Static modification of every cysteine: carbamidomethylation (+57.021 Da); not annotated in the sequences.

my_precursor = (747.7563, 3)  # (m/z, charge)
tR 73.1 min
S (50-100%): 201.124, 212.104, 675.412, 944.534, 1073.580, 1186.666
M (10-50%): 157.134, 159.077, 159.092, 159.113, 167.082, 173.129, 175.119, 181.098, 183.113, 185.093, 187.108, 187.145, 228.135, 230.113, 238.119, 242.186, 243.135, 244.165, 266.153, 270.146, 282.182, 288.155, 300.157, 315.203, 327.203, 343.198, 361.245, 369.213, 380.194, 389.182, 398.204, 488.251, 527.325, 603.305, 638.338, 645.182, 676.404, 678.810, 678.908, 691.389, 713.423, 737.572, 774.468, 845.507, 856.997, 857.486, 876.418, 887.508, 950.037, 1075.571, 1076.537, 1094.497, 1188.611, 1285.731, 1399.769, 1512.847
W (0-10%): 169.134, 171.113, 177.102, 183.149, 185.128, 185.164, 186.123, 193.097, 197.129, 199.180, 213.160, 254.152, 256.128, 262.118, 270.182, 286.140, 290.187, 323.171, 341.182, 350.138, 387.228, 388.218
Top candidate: ASAISVTVLNVIEGPVFRPGSK
Certainty: 0.99
Close rivals: n/a
Modifications: none; Molecular formula: C101H169N27O30; Precursor mass error: -2.6 ppm; Share of listed intensity explained: 40%; Cleavages seen: 13 of 21; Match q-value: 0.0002; Neutral mass: 2240.247 Da
Labelled peaks:
| m/z | ion |
|---|---|
| 159.077 | b2 |
| 212.104 | b3-H2O |
| 230.113 | b3 |
| 254.152 | int GPV |
| 270.146 | int SVT-H2O |
| 288.155 | int SVT |
| 300.157 | int IEG |
| 315.203 | a4 |
| 327.203 | int VLN |
| 343.198 | b4 |
| 388.218 | y4 |
| 691.389 | y6 |
| 856.997 | y16++ |
| 887.508 | y8 |
| 944.534 | y9 |
| 950.037 | y18++ |
| 1073.580 | y10 |
| 1186.666 | y11 |
| 1285.731 | y12 |
| 1399.769 | y13 |
| 1512.847 | y14 |

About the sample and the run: Species of origin: Homo sapiens. The sample: strain: THP-1; material: nuclear lysate; treatment: anti-QKI5 immunoprecipitation. The peptides result from digestion with trypsin. Tandem mass spectra were obtained on Q Exactive by means of HCD fragmentation.